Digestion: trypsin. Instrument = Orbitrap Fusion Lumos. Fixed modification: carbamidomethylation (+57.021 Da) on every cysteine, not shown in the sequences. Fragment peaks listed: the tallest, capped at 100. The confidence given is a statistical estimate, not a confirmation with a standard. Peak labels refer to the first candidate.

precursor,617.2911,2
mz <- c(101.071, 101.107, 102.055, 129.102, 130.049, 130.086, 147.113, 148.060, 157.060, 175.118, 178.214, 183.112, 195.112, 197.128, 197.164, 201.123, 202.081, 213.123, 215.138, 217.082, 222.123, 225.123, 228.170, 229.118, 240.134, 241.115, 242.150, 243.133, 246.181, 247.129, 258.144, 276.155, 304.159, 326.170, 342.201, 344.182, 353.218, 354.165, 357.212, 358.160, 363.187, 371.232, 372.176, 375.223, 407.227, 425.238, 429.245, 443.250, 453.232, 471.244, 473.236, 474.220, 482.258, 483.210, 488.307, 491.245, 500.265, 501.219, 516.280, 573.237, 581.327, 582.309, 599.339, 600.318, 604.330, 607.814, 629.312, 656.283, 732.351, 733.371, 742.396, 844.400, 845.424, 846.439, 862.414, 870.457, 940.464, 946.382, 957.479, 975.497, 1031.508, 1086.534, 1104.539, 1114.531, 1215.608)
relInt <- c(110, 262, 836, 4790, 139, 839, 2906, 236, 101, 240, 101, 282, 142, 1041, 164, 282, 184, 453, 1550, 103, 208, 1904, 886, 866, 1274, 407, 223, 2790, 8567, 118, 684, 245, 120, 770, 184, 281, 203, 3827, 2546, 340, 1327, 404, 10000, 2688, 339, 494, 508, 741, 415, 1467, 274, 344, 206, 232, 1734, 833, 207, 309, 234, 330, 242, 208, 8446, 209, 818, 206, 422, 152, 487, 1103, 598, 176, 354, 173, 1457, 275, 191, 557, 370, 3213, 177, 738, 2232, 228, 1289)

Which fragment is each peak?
{"102.055": "a1", "175.118": "y1", "215.138": "a2", "225.123": "b2-H2O", "243.133": "b2", "344.182": "a3", "354.165": "b3-H2O", "372.176": "b3", "483.210": "b4-H2O", "501.219": "b4", "604.330": "y5", "733.371": "y6", "844.400": "y7-H2O", "862.414": "y7", "946.382": "b8", "1086.534": "y9-H2O", "1104.539": "y9"}

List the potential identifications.
ELEEENMALR (near certain, 98%)

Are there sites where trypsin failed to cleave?
No missed cleavages.

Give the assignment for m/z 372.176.
Identity of m/z 372.176: b3 - the first 3 residues (ELE), charge 1+.

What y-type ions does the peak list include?
y1, y5, y6, y7 and y9.

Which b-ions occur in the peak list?
b2, b3, b4 and b8.